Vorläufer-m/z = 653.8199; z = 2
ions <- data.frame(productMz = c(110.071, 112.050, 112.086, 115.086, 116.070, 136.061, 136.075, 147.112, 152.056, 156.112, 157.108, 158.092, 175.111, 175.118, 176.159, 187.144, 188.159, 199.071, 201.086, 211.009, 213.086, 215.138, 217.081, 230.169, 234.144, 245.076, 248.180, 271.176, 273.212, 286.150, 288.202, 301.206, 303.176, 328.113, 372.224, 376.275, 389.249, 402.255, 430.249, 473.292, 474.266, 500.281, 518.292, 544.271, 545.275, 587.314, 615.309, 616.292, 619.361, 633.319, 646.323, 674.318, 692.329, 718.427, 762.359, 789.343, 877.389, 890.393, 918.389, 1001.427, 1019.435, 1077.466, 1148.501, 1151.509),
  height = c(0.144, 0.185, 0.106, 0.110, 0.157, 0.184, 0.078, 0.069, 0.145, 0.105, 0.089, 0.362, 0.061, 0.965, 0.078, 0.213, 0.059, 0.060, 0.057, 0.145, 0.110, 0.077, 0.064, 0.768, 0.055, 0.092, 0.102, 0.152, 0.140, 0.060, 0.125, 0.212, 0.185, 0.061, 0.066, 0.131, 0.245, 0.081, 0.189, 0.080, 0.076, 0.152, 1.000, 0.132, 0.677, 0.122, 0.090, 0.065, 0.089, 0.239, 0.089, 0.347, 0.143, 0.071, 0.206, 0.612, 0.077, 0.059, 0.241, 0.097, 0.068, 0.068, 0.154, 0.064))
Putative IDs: {"(tmt)-AEDEN(deam)ETLR": 0.99}
Mods: a TMT 6/10/11-plex tag on the N-terminus and deamidation on N5
Elemental formula: C50[13C]4H88N13[15N]O23
Theoretical neutral mass: 1305.6251 Da
Explained intensity: 70%
Cleavages seen: 8 of 8
Organism: Homo sapiens
Order not shown by the fragments: none
Peak annotations:
112.086 → R-NH3 immonium
157.108 → y1-H2O
158.092 → y1-NH3
175.118 → y1
187.144 → internal-TL-CO
215.138 → internal-TL
217.081 → internal-ED-CO
230.169 → cleaved tag
245.076 → internal-ED
271.176 → y2-NH3
273.212 → a1
288.202 → y2
301.206 → b1
372.224 → y3-NH3
389.249 → y3
402.255 → a2
430.249 → b2
500.281 → y4-H2O
518.292 → y4
545.275 → b3
615.309 → y5-H2O
616.292 → y5-NH3
633.319 → y5
646.323 → a4
674.318 → b4
762.359 → y6
789.343 → b5
877.389 → y7
890.393 → a6
918.389 → b6
1001.427 → b7-H2O
1019.435 → b7

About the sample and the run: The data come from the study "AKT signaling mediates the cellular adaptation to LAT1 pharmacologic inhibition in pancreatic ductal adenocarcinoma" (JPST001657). The biological source of the sample is Homo sapiens. Sample conditions: strain: MIA PaCa-2; material: cells. The peptides come from proteins digested with trypsin. The instrument in this experiment was Q Exactive.